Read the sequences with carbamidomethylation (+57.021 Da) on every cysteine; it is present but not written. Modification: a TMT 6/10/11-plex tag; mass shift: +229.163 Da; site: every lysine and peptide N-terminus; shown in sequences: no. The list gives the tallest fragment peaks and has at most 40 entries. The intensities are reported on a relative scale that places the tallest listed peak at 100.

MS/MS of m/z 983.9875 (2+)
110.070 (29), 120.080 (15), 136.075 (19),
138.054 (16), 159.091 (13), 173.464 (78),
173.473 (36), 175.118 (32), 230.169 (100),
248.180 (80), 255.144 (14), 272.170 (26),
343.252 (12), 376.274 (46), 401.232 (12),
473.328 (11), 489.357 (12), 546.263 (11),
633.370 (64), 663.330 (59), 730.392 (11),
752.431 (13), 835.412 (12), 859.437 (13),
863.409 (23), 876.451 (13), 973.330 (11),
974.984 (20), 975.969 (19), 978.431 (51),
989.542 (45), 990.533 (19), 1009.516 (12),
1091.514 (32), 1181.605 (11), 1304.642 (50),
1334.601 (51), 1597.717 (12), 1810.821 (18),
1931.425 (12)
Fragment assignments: 175.118 y(1), 272.170 y(2), 633.370 y(5), 876.451 y(7), 989.542 y(8), 1304.642 y(11), 401.232 b(2), 663.330 b(4), 863.409 b(6), 978.431 b(7), 1091.514 b(8), 1334.601 b(10), 255.144 y(2)-NH3, 730.392 y(6)-H2O, 859.437 y(7)-NH3, 835.412 a(6), 974.984 p-H2O++, 120.080 imm F, 136.075 imm Y, 230.169 whole tag
Top hit: GNFDAEDIQDVYVPR - 0.99
Precursor error: -1.6 ppm; Bond coverage: 8 of 14; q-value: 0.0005; Organism: Chaetomium thermophilum

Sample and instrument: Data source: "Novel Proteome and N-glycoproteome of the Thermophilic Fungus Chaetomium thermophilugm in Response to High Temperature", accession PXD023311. Source species: Thermochaetoides thermophila. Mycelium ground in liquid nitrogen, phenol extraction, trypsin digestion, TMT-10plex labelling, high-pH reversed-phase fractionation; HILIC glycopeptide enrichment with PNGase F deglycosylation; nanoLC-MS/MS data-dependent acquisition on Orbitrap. Recorded for this sample: strain: CGMCC 3.17990; material: mycelium; medium: CCM medium; time: 3 days growth; temperature: 30, 50 and 55 °C mixed in one TMT set; fraction: 5. Protein cleavage by trypsin. How were the spectra acquired? On Q Exactive Plus, using HCD.